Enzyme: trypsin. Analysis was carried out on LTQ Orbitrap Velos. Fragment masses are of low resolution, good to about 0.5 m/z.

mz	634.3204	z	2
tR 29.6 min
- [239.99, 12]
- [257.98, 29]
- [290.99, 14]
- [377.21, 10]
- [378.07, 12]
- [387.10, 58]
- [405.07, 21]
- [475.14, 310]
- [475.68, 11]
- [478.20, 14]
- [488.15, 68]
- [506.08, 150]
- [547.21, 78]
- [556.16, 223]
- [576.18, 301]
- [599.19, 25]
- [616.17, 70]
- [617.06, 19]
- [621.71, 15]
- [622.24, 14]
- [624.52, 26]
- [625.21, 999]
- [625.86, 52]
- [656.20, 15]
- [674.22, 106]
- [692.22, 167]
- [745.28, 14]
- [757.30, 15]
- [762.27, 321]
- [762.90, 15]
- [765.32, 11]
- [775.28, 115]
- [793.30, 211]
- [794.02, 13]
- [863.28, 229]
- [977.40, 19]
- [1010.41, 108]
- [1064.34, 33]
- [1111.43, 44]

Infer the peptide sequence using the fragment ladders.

Precursor neutral mass is 1266.626 Da (m/z 634.3204, charge state 2+).

Take water plus a proton (19.018) as the start and read the y series from the C-terminus:
y(n) 378.07: +359.05 = a stretch that the mass alone does not identify
y(n) 475.14: +97.07 = P
y(n) 576.18: +101.04 = T
y(n) 762.27: +186.09 = W
y(n) 863.28: +101.01 = T
y(n) 1010.41: +147.13 = F
y(n) 1111.43: +101.02 = T
Delta (MH+ - last y): 156.20 = possibly R, or G + V

We read the b series from the N-terminus, starting from a proton (1.007):
b(n) 257.98: +256.97 = possibly A + W, or E + K/Q, or R + T
b(n) 405.07: +147.09 = F
b(n) 506.08: +101.01 = T
b(n) 692.22: +186.14 = W
b(n) 793.30: +101.08 = T
b(n) 977.40: +184.10 = possibly A + L/I, or P + S
b(n) 1064.34: +86.94 = S
From: last b ion; to: whole peptide (MH+ - H2O); difference: 185.28 = possibly A + N, or G + K/Q

Across the two ladders, b 977.40 to the complement of y 378.07: 86.83 = S

Putting the steps together: [156.20 Da]TFTWTPSS[185.28 Da]. This is not a full sequence.

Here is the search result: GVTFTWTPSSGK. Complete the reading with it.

Gap 156.20 -> GV (156.090)
Gap 185.28 -> GK (185.116)
Calculated mass 1266.624 Da; observed 1266.626 Da.

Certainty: 99%
Fragment annotation: y4 (378.07), y5 (475.14), y6 (576.18), y7 (762.27), y8 (863.28), y9 (1010.41), y10 (1111.43), y10++ (556.16), b3 (257.98), b4 (405.07), b5 (506.08), b6 (692.22), b7 (793.30), b9 (977.40), b10 (1064.34), y10-H2O++ (547.21), b3-H2O (239.99), b4-H2O (387.10), b5-H2O (488.15), b6-H2O (674.22), b7-H2O (775.28), p-H2O++ (625.21)